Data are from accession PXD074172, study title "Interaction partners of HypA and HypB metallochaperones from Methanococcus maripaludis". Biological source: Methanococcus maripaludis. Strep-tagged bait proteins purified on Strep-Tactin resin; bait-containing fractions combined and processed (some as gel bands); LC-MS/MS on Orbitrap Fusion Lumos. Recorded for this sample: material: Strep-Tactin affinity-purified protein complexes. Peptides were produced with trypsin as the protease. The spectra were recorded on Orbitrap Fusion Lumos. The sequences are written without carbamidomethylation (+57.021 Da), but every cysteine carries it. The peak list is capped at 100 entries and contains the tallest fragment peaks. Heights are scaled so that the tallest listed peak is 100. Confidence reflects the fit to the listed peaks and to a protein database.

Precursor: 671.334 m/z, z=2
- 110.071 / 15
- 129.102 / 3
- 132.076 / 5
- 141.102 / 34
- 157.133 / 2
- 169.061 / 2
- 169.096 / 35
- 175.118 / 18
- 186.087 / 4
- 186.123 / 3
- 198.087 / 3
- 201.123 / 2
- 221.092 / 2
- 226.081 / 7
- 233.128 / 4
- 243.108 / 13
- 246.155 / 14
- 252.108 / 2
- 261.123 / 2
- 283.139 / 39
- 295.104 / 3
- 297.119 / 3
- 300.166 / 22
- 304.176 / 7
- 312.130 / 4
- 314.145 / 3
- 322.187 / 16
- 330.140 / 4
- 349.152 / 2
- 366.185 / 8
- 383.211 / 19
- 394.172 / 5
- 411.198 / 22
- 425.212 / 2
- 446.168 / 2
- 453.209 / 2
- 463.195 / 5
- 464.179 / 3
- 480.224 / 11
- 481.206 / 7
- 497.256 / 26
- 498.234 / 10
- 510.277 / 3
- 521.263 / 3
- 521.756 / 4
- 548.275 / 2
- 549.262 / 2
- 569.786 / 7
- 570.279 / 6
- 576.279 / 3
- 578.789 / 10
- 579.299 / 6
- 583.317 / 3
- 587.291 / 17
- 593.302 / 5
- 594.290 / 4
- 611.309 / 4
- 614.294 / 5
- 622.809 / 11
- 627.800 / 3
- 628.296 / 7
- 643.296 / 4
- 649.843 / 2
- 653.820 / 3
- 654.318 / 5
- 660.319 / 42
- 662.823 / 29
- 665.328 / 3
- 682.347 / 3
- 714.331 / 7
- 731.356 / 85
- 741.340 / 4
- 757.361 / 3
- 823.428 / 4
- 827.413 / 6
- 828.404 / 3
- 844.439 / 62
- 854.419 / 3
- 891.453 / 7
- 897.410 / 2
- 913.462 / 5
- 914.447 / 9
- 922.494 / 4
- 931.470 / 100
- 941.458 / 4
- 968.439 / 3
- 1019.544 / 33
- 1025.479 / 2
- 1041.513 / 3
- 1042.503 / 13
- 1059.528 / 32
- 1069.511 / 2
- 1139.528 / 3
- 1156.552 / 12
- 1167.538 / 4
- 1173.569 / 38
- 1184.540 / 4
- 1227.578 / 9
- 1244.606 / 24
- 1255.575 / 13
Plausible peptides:
1) PANQSLAYNHAR: very strong, 99%
Theoretical neutral mass: 1340.6585 Da
Share of listed intensity explained: 77%
Backbone bonds with an ion: 11 of 11
Measured neutral mass: 1340.653 Da
What each peak is: immonium H at 110.071, a2+ at 141.102, b2+ at 169.096, y1+ at 175.118, int(AN) at 186.087, int(SL) at 201.123, int(NQ) at 243.108, y2+ at 246.155, int(NH) at 252.108, b3+ at 283.139, int(NQS-H2O) at 312.130, int(ANQ) at 314.145, int(NQS) at 330.140, y6++ at 366.185, y3+ at 383.211, b4-NH3+ at 394.172, b4+ at 411.198, b5-H2O+ at 480.224, b5-NH3+ at 481.206, y4+ at 497.256, b5+ at 498.234, y9-H2O++ at 521.263, y9-NH3++ at 521.756, a6+ at 583.317, y10++ at 587.291, b6-H2O+ at 593.302, b6-NH3+ at 594.290, b6+ at 611.309, y11-NH3++ at 614.294, y11++ at 622.809, y5-NH3+ at 643.296, y5+ at 660.319, p-NH3++ at 662.823, b7-NH3+ at 665.328, b7+ at 682.347, y6-NH3+ at 714.331, y6+ at 731.356, y7+ at 844.439, y8-H2O+ at 913.462, y8-NH3+ at 914.447, y8+ at 931.470, y9-H2O+ at 1041.513, y9-NH3+ at 1042.503, y9+ at 1059.528, y10-NH3+ at 1156.552, b11+ at 1167.538, y10+ at 1173.569, y11-NH3+ at 1227.578, y11+ at 1244.606